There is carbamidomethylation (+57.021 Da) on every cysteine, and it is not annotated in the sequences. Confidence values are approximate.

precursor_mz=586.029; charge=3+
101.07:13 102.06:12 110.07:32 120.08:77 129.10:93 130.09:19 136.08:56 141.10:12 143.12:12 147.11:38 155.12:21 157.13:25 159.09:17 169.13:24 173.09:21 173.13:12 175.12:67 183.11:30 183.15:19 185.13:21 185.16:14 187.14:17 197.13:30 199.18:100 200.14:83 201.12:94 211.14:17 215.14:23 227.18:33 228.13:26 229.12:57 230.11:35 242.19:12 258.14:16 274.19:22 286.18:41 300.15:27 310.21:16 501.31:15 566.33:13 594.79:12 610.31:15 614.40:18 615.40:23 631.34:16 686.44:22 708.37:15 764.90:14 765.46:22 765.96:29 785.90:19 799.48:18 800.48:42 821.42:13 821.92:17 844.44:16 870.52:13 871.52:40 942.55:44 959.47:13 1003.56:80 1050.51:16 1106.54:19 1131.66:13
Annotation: no ion series assigned
Proposed peptide: unidentified
Neutral mass: 1755.065 Da

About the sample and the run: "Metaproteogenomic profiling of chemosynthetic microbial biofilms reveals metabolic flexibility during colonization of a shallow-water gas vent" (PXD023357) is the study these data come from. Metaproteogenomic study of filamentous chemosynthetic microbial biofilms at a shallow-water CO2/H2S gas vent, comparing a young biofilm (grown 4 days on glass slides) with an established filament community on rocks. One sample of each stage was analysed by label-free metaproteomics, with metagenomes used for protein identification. The sample: organism: microbial mat metagenome (Epsilon- and Gammaproteobacteria); material: filamentous microbial biofilm; setting: shallow-water marine gas vent, about 3 m depth; extract: total protein, Laemmli buffer and urea, in-gel trypsin digest; method: label-free nanoLC-MS/MS, C18, Q Exactive HF, data-dependent acquisition. The protease here was trypsin.